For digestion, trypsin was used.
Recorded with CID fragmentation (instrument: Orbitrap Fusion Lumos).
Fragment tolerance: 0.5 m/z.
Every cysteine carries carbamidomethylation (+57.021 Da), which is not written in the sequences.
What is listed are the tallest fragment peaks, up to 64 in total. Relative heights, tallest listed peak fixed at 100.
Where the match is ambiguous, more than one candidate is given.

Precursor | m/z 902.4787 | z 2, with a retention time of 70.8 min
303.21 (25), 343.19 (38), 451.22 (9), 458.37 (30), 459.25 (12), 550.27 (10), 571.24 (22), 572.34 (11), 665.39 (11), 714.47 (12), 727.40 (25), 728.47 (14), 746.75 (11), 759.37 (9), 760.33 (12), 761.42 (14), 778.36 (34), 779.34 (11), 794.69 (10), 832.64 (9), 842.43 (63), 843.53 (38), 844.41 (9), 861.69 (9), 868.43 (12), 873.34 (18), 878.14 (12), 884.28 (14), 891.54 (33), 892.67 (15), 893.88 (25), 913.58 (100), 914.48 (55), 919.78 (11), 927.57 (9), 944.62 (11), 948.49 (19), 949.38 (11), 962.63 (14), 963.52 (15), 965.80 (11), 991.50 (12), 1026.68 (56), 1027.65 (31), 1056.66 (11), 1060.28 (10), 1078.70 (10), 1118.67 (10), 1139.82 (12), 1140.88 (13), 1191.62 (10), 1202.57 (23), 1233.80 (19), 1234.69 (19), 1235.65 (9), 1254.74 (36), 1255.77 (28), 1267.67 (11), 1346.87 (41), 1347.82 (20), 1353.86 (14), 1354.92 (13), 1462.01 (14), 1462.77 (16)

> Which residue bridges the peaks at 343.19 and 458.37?
The interval measures 115.18 and matches aspartate (D), residue mass 115.03.

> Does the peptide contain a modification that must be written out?
No, none.

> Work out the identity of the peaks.
y3 +PVK 343.19; y4 +D 458.37; y5 +I 571.24; y7 +GV 727.40; y8 +D 842.43; y9 +A 913.58; y10 +I 1026.68; y11 +L 1139.82; y12 +D 1254.74; y13 +V 1353.86; b4 451.22; b5 +V 550.27; b6 +D 665.39; b7 +L 778.36; b8 +I 891.54; b9 +A 962.63; b12 +DGV 1233.80; b13 +I 1346.87; b7-H2O 760.33; b9-H2O 944.62; y4 iso1 459.25; y5 iso1 572.34; y7 iso1 728.47; b7 iso1 779.34; y8 iso1 843.53; b8 iso1 892.67; y9 iso1 914.48; y10 iso1 1027.65; y12 iso1 1255.77; b13 iso1 1347.82; y13 iso1 1354.92

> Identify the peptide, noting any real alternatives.
TGEYVDLIADGVIDPVK - very high

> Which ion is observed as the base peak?
m/z 913.58 is labelled y9, which refers to the last 9 residues (ADGVIDPVK), charge 1+.